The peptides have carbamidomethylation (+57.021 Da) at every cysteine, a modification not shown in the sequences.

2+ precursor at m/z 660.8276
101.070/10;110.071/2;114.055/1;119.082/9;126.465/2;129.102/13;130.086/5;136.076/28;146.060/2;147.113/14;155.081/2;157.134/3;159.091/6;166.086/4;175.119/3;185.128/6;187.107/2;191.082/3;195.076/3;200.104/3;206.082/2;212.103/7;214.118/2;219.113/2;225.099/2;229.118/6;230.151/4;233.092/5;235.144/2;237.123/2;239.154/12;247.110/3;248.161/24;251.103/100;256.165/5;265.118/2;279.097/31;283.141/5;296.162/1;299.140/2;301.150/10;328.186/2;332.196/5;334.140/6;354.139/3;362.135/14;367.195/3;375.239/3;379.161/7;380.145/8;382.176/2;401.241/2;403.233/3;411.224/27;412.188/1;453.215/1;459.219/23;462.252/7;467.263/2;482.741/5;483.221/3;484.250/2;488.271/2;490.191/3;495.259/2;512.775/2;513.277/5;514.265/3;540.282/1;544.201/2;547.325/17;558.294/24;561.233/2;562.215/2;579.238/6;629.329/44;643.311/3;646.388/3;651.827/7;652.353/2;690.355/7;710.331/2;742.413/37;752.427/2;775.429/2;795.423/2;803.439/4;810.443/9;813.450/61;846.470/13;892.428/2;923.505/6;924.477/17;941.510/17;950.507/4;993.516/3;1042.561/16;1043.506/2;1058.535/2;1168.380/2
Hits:
#1 DYTQAIAFYTK [99%]
Modifications: none | Matched intensity: 72% | Protein's organism: Sordaria macrospora
Fragment matches:
| m/z | ion |
|---|---|
| 101.070 | imm Q |
| 129.102 | y1-H2O |
| 130.086 | y1-NH3 |
| 136.076 | imm Y |
| 147.113 | y1 |
| 157.134 | int. AI-CO |
| 185.128 | int. AI |
| 200.104 | int. QA |
| 219.113 | int. AF |
| 230.151 | y2-H2O |
| 237.123 | int. YT-CO |
| 247.110 | int. YT-H2O |
| 248.161 | y2 |
| 251.103 | a2 |
| 256.165 | int. AIA |
| 265.118 | int. YT |
| 279.097 | b2 |
| 283.141 | int. TQA-H2O |
| 301.150 | int. TQA |
| 332.196 | int. IAF |
| 362.135 | b3-H2O |
| 380.145 | b3 |
| 382.176 | int. AFY |
| 403.233 | int. AIAF |
| 411.224 | y3 |
| 412.188 | int. FYT |
| 462.252 | y8-H2O 2+ |
| 483.221 | int. AFYT |
| 490.191 | b4-H2O |
| 495.259 | int. IAFY |
| 512.775 | y9-H2O 2+ |
| 540.282 | y4-H2O |
| 558.294 | y4 |
| 561.233 | b5-H2O |
| 562.215 | b5-NH3 |
| 579.238 | b5 |
| 629.329 | y5 |
| 651.827 | precursor-H2O 2+ |
| 742.413 | y6 |
| 813.450 | y7 |
| 892.428 | b8-H2O |
| 923.505 | y8-H2O |
| 924.477 | y8-NH3 |
| 941.510 | y8 |
| 1042.561 | y9 |

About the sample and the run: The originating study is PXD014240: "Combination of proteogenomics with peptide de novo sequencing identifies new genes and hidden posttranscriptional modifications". The biological source of the sample is Sordaria macrospora. Sample details: strain: R19027 (wild type); genotype: wild type; genome: PRJNA391581; material: mycelium; time: 7 days; medium: BMM liquid medium; method: trypsin digestion, pH 8. Digestion enzyme: trypsin.